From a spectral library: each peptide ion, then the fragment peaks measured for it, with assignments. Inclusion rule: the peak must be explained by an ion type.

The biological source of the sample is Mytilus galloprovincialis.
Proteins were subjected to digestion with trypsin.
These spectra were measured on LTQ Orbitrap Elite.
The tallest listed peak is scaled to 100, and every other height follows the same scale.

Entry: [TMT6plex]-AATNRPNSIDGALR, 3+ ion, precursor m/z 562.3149
[112.087, 10] (immonium R-NH3)
[158.092, 18] (y1-NH3)
[175.119, 69] (y1)
[230.170, 100] (tag ion)
[271.176, 13] (y2-NH3)
[273.213, 13] (a1)
[301.207, 19] (b1)
[372.244, 20] (b2)
[416.261, 78] (y4)
[473.291, 22] (b3)
[531.288, 21] (y5)
[587.335, 12] (b4)
[726.407, 21] (b5-NH3)
[731.404, 17] (y7)
[845.448, 20] (y8)
[925.471, 7] (y9-NH3)
[942.499, 59] (y9)
[1269.674, 46] (b10)
[1326.693, 34] (b11)
Posterior probability: 0.99

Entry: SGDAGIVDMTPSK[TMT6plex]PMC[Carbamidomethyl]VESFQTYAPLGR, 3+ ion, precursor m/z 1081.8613
[143.118, 10] (int(GI-CO))
[145.061, 16] (b2)
[171.113, 7] (int(GI))
[175.119, 13] (y1)
[183.149, 9] (int(PL-CO))
[211.144, 10] (int(PL))
[230.170, 76] (tag ion)
[232.140, 6] (y2)
[242.150, 6] (int(AGI))
[244.093, 16] (int(GDA))
[260.088, 58] (b3)
[301.115, 7] (int(GDAG))
[313.114, 6] (b4-H2O)
[331.125, 7] (b4)
[370.136, 38] (b5-H2O)
[388.146, 51] (b5)
[389.131, 8] (int(PMC[Carbamidomethyl]))
[425.250, 14] (y4-NH3)
[442.277, 33] (y4)
[473.235, 21] (a6)
[483.219, 5] (b6-H2O)
[501.229, 15] (b6)
[513.313, 12] (y5)
[524.338, 6] (int(PSK[TMT6plex]-H2O))
[542.350, 20] (int(PSK[TMT6plex]))
[617.239, 7] (int(PMC[Carbamidomethyl]VE))
[643.398, 6] (int(TPSK[TMT6plex]))
[676.377, 14] (y6)
[777.422, 14] (y7)
[905.480, 6] (y8)
[1052.550, 8] (y9)
[1139.585, 23] (y10)
[1268.625, 15] (y11)
[1367.693, 18] (y12)
[1527.716, 9] (y13)
[1738.782, 6] (y15-NH3)
[1755.812, 100] (y15)
[2297.150, 25] (y18)
Posterior probability: 0.99

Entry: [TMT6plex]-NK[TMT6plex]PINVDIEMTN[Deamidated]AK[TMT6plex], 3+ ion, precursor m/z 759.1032
[186.124, 2] (int(NV-CO))
[214.118, 2] (int(NV))
[230.170, 55] (tag ion)
[233.095, 2] (int(MT))
[243.134, 2] (int(IE))
[316.218, 4] (a1)
[325.187, 4] (int(PIN))
[329.146, 2] (int(NVD))
[344.213, 11] (b1)
[376.275, 16] (y1)
[447.312, 43] (y2)
[539.282, 3] (int(PINVD))
[562.340, 17] (y3)
[562.864, 4] (b6^2+)
[663.386, 20] (y4)
[673.476, 23] (a2)
[701.471, 24] (b2)
[770.529, 4] (a3)
[794.428, 14] (y5)
[798.530, 8] (b3)
[883.610, 23] (a4)
[905.459, 3] (y6-H2O)
[911.608, 12] (b4)
[923.471, 12] (y6)
[997.652, 11] (a5)
[1025.649, 41] (b5)
[1036.556, 7] (y7)
[1151.578, 7] (y8)
[1239.742, 100] (b7)
[1352.821, 9] (b8)
[1364.683, 3] (y10)
[1481.869, 12] (b9)
Posterior probability: 0.99

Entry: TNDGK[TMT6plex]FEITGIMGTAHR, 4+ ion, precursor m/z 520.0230
[102.055, 10] (immonium E)
[104.053, 17] (immonium M)
[110.071, 21] (immonium H)
[120.081, 82] (immonium F)
[159.077, 8] (int(TG))
[175.119, 34] (y1)
[197.128, 12] (int(IT-H2O))
[199.071, 6] (b2-NH3)
[209.103, 7] (int(AH))
[215.139, 17] (int(IT))
[216.098, 14] (b2)
[230.077, 6] (int(ND))
[230.170, 78] (tag ion)
[249.123, 17] (int(FE-CO))
[254.150, 9] (int(ITG-H2O))
[272.160, 10] (int(ITG))
[277.118, 21] (int(FE))
[295.151, 27] (y2-NH3)
[312.177, 14] (y2)
[383.214, 16] (y3)
[415.287, 23] (int(GK[TMT6plex]))
[484.262, 18] (y4)
[523.275, 6] (y5-H2O)
[524.255, 11] (y5-NH3)
[530.313, 30] (int(DGK[TMT6plex]))
[541.284, 100] (y5)
[562.354, 10] (int(GK[TMT6plex]F))
[644.358, 10] (int(NDGK[TMT6plex]))
[655.292, 11] (y6-NH3)
[672.325, 99] (y6)
[677.382, 10] (int(DGK[TMT6plex]F))
[691.396, 16] (int(GK[TMT6plex]FE))
[728.379, 12] (b5-NH3)
[745.401, 7] (b5)
[842.428, 36] (y8)
[892.466, 7] (b6)
[943.478, 38] (y9)
[1056.560, 8] (y10)
Posterior probability: 0.99

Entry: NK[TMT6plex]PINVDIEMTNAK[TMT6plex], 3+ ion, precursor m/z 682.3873
[230.170, 100] (tag ion)
[376.275, 21] (y1)
[444.311, 19] (a2)
[447.313, 10] (y2)
[472.308, 62] (b2)
[561.357, 15] (y3)
[645.377, 6] (y4-NH3)
[662.404, 24] (y4)
[793.445, 11] (y5)
[796.484, 12] (b5)
[904.476, 5] (y6-H2O)
[922.487, 9] (y6)
[1010.585, 23] (b7)
Posterior probability: 0.99